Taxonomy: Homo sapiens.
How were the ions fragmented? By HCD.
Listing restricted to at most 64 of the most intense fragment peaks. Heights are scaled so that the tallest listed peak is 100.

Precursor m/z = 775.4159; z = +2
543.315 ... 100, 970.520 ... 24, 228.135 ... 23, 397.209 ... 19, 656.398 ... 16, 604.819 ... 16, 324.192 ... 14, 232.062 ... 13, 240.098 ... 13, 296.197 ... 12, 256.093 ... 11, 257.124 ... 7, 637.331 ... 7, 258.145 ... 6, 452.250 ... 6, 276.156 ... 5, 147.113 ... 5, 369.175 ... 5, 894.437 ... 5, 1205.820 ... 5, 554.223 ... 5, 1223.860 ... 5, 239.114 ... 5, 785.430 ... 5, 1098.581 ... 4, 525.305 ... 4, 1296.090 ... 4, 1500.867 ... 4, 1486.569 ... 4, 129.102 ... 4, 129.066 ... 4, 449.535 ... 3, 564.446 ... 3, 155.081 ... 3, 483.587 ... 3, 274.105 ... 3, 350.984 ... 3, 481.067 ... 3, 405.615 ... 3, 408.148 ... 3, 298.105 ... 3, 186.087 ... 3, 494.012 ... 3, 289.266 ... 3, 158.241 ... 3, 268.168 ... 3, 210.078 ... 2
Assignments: [(147.11, "y1 +K"), (276.16, "y2 +E"), (543.32, "y5 +PGL"), (656.40, "y6 +L"), (970.52, "y9 +GQE"), (1098.58, "y10 +Q"), (324.19, "b3 +(pyro)-QLV"), (452.25, "b4 +Q"), (637.33, "b6 +QG"), (894.44, "b8 +QE"), (129.10, "y1-H2O"), (258.15, "y2-H2O"), (525.31, "y5-H2O"), (604.82, "y11-H2O++"), (296.20, "a3"), (155.08, "int(PG)"), (186.09, "int(QG)"), (228.14, "int(VQ)"), (257.12, "int(QQ)"), (268.17, "int(LPG)"), (397.21, "int(ELPG)")]
Plausible peptides:
1) (pyro)-QLVQQGQELPGLEK	confident
Modified residues: cyclisation to pyroglutamate on the N-terminus
Precursor error: +1.6 ppm
Explained intensity: 70%
Protein match: Peroxisomal biogenesis factor 39 (PEX39, Q5I0X4)
Precursor neutral mass: 1548.817 Da
Residues the ladder does not order: Q1-V3, Q7-E8, P10-L12